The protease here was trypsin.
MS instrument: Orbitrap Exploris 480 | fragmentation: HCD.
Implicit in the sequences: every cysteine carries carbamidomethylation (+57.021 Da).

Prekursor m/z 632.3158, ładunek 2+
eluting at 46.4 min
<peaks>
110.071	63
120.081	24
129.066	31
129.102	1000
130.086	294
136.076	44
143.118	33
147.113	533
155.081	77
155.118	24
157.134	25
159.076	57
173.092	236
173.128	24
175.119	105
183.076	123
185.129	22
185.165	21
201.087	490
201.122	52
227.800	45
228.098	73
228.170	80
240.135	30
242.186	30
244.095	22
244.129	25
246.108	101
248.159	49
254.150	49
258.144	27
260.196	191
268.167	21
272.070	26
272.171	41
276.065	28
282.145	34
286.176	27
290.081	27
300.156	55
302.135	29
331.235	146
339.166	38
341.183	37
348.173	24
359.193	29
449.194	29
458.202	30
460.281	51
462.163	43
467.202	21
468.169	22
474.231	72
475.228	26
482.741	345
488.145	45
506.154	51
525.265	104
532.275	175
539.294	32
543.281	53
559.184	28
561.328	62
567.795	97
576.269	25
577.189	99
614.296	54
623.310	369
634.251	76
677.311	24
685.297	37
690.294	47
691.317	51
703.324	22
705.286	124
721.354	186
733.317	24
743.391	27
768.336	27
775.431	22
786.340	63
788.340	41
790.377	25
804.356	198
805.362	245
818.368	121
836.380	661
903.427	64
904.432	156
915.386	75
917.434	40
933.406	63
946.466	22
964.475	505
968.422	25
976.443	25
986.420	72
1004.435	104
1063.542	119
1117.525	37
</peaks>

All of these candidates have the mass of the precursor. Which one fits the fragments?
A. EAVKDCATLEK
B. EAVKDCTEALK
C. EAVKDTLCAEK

Chosen: B (EAVKDCTEALK). Matched fragment ions of the b and y series: 13 for A, 20 for B and 13 for C.

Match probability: 99%
Marked peaks: 129.102 (y1-H2O), 130.086 (y1-NH3), 147.113 (y1), 157.134 (int. AL-CO), 173.092 (a2), 183.076 (b2-H2O), 185.129 (int. AL), 201.087 (b2), 228.170 (int. VK), 242.186 (y2-H2O), 244.129 (int. KD), 260.196 (y2), 276.065 (int. DC), 282.145 (b3-H2O), 300.156 (b3), 302.135 (int. TEA), 331.235 (y3), 458.202 (b8-H2O++), 460.281 (y4), 462.163 (int. CTEA), 467.202 (b8++), 474.231 (y8-NH3++), 482.741 (y8++), 506.154 (int. DCTE), 525.265 (b5-H2O), 532.275 (y9++), 543.281 (b5), 561.328 (y5), 567.795 (y10++), 623.310 (p-H2O++), 685.297 (b6-H2O), 721.354 (y6), 786.340 (b7-H2O), 804.356 (b7), 818.368 (y7-H2O), 836.380 (y7), 915.386 (b8-H2O), 933.406 (b8), 946.466 (y8-H2O), 964.475 (y8), 976.443 (a9), 986.420 (b9-H2O), 1004.435 (b9), 1063.542 (y9), 1117.525 (b10)